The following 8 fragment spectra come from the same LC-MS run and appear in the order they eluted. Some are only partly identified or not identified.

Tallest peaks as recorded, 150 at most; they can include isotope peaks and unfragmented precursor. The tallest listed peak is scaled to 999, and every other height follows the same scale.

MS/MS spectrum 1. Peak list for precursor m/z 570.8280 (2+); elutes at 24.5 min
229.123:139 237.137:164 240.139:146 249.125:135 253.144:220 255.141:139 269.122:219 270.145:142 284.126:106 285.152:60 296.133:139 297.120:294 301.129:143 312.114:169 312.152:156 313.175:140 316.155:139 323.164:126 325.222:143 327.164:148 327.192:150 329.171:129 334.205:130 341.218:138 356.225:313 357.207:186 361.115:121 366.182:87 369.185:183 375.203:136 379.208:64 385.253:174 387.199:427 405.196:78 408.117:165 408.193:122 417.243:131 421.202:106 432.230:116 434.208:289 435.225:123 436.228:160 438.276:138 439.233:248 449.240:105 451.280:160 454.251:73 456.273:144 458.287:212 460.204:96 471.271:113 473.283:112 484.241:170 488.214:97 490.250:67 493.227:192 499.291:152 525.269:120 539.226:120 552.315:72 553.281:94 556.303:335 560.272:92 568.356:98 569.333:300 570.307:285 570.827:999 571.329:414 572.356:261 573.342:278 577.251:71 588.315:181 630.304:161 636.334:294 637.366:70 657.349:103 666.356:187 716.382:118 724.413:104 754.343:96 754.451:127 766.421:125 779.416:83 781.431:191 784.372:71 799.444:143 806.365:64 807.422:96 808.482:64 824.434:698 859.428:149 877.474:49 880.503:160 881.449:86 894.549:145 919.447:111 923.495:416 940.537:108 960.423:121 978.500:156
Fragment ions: -
Leading candidate: no confident match
Precursor neutral mass: 1139.641 Da

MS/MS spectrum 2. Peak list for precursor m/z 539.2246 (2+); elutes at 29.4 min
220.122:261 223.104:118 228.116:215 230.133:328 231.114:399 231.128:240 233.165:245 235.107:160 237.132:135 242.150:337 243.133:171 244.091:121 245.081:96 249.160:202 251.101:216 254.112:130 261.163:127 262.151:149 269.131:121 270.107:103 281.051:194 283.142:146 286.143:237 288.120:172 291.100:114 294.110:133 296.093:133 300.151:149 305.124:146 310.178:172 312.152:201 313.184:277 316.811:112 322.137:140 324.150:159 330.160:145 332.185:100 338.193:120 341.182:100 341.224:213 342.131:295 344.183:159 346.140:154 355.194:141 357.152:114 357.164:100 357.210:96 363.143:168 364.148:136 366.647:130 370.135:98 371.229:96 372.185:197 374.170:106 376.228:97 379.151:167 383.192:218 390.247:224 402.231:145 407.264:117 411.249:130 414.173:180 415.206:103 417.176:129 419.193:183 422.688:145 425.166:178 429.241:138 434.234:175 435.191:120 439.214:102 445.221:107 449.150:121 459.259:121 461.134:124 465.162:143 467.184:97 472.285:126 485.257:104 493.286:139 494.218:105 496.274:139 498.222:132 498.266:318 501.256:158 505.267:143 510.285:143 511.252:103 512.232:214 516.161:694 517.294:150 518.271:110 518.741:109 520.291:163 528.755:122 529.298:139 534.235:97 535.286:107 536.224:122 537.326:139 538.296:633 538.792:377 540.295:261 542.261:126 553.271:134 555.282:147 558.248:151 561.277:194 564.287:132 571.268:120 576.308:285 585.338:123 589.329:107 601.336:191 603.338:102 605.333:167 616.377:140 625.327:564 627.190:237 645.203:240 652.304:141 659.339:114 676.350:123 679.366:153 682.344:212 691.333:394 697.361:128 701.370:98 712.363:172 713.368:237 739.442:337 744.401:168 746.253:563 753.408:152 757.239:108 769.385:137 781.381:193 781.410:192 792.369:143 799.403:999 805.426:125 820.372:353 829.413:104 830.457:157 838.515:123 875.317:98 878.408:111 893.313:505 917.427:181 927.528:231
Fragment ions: -
Leading candidate: not identified
Precursor neutral mass: 1076.435 Da

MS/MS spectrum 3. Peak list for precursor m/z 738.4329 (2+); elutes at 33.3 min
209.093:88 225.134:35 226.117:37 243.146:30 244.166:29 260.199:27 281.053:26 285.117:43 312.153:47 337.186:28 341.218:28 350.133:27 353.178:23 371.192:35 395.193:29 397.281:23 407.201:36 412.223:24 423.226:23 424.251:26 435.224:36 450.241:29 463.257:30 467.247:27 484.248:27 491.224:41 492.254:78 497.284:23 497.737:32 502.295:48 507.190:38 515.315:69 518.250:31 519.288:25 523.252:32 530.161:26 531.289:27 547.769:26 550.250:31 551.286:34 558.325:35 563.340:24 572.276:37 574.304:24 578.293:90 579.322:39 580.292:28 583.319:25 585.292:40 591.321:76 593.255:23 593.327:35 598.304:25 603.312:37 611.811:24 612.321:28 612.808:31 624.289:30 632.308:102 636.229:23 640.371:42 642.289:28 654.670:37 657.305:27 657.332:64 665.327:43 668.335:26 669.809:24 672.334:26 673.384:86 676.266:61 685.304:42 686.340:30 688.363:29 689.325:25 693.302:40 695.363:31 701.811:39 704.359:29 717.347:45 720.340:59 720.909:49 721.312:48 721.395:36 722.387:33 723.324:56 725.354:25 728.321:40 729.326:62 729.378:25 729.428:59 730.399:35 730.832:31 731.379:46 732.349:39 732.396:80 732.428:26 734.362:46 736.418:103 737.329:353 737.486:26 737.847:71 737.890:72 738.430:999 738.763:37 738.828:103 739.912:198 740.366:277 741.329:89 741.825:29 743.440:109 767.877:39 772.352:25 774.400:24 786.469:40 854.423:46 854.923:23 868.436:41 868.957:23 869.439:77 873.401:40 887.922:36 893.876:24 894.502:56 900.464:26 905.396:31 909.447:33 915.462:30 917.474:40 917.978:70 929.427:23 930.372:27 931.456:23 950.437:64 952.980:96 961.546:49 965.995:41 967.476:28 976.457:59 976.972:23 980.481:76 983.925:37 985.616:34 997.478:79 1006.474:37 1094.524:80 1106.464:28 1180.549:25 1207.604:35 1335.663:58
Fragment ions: -
Leading candidate: no peptide assigned
Precursor neutral mass: 1474.851 Da
A peptide near this m/z would explain some peaks: NKPVDLSDM(+15.99)VVEHVQQNSR (3+, m/z 737.70): 243.146 [b2], 632.308 [y5], 731.379 [y6], 868.436 [y7], 869.439 [b8], 997.478 [y8]

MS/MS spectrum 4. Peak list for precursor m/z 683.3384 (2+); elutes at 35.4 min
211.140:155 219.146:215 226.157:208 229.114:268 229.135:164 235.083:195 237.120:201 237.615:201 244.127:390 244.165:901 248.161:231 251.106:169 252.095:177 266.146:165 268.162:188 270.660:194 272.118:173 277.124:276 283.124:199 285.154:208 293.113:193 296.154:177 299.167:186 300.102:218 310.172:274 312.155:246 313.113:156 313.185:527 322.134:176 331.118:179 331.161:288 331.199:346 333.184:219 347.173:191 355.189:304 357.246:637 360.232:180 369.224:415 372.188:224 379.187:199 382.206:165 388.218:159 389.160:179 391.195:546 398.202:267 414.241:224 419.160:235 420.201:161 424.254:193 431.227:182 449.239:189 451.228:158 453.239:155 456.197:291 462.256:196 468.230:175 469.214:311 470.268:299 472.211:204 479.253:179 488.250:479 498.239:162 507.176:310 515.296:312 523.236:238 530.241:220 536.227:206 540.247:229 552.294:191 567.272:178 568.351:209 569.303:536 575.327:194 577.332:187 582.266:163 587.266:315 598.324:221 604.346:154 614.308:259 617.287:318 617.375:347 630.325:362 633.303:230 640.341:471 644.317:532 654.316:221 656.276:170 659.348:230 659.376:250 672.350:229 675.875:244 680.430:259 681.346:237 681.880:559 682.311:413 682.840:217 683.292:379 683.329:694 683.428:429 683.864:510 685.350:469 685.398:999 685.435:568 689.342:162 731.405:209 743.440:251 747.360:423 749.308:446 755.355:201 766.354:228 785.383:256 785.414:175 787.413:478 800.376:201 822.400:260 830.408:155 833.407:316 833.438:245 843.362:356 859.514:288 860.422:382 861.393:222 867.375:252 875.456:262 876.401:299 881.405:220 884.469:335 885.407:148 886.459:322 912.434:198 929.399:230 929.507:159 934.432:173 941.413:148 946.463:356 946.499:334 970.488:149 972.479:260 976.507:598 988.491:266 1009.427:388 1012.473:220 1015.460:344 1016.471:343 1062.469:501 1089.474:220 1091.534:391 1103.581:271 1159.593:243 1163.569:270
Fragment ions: -
Leading candidate: not identified
Precursor neutral mass: 1364.662 Da

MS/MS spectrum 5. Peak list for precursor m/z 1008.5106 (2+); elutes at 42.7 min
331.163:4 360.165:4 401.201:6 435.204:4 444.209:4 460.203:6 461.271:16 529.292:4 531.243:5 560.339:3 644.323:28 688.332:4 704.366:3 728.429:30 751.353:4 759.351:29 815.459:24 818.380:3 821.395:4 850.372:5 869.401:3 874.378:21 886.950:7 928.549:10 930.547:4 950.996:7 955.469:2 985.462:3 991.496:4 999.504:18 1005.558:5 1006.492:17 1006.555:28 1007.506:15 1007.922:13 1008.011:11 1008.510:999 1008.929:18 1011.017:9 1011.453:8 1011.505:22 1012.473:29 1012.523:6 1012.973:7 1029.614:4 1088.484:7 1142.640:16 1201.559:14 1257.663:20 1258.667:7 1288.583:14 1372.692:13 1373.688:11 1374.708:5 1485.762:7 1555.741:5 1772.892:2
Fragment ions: 461.271 [y5], 560.339 [y6], 728.429 [y8], 815.459 [y9], 928.549 [y10], 1142.640 [y12], 331.163 [b3], 460.203 [b4], 531.243 [b5], 644.323 [b6], 759.351 [b7], 999.504 [parent-NH3 2+], 1008.011 [parent 2+], 401.201 [int. SEAI], 1008.510 [parent 2+ isotope]
Leading candidate: DKSEAIDNDVISPAVGSGIK selected as M+1 (prob. 90%)
Precursor neutral mass: 2015.007 Da (M+1 peak)

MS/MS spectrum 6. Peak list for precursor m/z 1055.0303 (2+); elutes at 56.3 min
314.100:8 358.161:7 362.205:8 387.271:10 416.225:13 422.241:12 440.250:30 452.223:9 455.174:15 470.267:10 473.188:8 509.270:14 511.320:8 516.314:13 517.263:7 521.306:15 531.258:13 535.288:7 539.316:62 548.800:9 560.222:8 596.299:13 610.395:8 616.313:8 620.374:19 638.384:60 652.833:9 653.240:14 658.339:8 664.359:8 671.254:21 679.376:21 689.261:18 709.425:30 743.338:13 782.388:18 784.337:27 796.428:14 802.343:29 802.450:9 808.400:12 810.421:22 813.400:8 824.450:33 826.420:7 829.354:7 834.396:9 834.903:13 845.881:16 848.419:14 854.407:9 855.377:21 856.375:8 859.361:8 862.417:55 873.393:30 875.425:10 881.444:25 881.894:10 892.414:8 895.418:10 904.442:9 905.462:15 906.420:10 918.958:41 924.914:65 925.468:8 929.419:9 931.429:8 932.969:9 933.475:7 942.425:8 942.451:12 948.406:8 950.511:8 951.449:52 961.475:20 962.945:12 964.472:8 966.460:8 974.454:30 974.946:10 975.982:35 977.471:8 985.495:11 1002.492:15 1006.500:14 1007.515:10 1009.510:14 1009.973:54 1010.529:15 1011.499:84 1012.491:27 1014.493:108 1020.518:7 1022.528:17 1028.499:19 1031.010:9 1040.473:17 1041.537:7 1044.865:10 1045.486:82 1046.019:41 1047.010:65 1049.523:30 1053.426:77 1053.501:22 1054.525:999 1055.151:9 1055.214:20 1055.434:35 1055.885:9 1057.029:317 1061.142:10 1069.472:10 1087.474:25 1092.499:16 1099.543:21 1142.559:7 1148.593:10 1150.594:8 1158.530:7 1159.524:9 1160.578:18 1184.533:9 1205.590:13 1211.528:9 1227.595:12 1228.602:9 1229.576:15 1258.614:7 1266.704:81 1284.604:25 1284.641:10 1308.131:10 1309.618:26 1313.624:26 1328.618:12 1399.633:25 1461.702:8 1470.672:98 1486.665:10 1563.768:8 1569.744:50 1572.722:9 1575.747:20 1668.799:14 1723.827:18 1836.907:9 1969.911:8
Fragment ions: -
Leading candidate: unassigned
Precursor neutral mass: 2108.046 Da
A peptide near this m/z would explain some peaks: VSGPVVVADGM(+15.99)AGAAMYELVR (2+, m/z 1054.53): 387.271 [y3], 440.250 [b5], 516.314 [y4], 539.316 [b6], 638.384 [b7], 679.376 [y5], 709.425 [b8], 810.421 [y6], 824.450 [b9], 1009.510 [y9], 1099.543 [b12], 1284.604 [y12], 1399.633 [y13], 1470.672 [y14], 1569.744 [y15], 1668.799 [y16]

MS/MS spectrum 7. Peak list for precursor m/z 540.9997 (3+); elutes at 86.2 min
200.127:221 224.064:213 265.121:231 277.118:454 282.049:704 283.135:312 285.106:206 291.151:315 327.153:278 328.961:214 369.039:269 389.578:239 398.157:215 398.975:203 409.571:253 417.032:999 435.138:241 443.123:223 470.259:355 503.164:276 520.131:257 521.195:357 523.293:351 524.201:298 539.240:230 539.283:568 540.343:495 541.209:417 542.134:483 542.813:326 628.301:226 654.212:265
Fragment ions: 542.813 [y9 2+]
Leading candidate: LIGRPLLLSLWPDK (prob. 40%)
Precursor neutral mass: 1619.977 Da

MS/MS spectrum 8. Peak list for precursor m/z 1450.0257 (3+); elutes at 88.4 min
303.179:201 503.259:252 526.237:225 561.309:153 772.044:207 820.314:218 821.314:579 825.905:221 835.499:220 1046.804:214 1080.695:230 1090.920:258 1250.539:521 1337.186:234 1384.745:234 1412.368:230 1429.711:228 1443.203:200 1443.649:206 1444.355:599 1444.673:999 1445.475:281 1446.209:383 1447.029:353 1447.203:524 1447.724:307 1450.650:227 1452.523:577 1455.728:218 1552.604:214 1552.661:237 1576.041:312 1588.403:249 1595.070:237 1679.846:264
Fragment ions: -
Leading candidate: unassigned
Precursor neutral mass: 4347.055 Da

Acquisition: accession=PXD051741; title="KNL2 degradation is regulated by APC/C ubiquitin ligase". The origin of the sample is Arabidopsis thaliana. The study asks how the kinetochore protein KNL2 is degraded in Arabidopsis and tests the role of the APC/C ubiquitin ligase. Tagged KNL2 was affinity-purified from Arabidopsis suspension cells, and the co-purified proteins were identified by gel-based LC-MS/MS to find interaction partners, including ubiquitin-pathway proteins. Conditions of this sample: extract: IgG bead affinity purification, in-gel tryptic digest. The protease here was trypsin. The peptides were measured on maXis.